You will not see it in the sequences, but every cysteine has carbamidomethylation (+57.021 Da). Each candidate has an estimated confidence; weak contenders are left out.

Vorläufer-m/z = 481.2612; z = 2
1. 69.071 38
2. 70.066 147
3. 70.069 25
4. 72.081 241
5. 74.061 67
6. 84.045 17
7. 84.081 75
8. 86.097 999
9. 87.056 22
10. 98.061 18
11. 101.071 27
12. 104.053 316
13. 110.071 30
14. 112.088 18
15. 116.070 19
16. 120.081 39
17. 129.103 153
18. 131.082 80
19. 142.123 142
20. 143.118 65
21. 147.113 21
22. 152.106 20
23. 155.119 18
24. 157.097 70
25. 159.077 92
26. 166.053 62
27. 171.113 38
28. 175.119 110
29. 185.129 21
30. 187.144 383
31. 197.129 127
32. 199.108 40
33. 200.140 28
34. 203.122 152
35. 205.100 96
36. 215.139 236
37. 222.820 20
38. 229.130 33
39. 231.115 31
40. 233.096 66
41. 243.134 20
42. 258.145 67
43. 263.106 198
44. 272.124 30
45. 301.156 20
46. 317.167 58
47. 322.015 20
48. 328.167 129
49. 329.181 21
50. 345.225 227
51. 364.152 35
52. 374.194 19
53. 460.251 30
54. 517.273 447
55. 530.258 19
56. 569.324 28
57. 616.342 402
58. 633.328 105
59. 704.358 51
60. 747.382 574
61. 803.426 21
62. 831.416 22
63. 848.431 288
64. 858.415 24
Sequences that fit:
  ITMVGDVAR | 99%
PTMs: none | Formula: C40H72N12O13S | Calculated mass: 960.5063 Da | Matched intensity: 76% | Bonds covered: 7 of 8 | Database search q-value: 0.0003 | Species: Anaerostipes caccae | Observed mass: 960.508 Da | Order taken from the database: V7-A8
What each peak is:
175.119 → y1 +R
345.225 → y3 +VA
460.251 → y4 +D
517.273 → y5 +G
616.342 → y6 +V
747.382 → y7 +M
374.194 → y7++
848.431 → y8 +T
215.139 → b2 +IT
229.130 → y2-NH3
197.129 → b2-H2O
328.167 → b3-H2O
187.144 → a2
129.103 → int VG-CO
143.118 → int VA-CO
157.097 → int VG
171.113 → int VA
203.122 → int MV-CO
205.100 → int TM-CO
231.115 → int MV
233.096 → int TM
272.124 → int VGD
72.081 → immonium V
74.061 → immonium T
86.097 → immonium L/I
104.053 → immonium M
112.088 → immonium R-NH3

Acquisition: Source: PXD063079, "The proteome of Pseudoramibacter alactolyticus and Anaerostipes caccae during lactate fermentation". Species listed for the study: Anaerostipes caccae and Pseudoramibacter alactolyticus. The sample: material: cells; time: mid-exponential phase. Digestion enzyme: trypsin. Fragmentation by HCD; spectra measured on Q Exactive.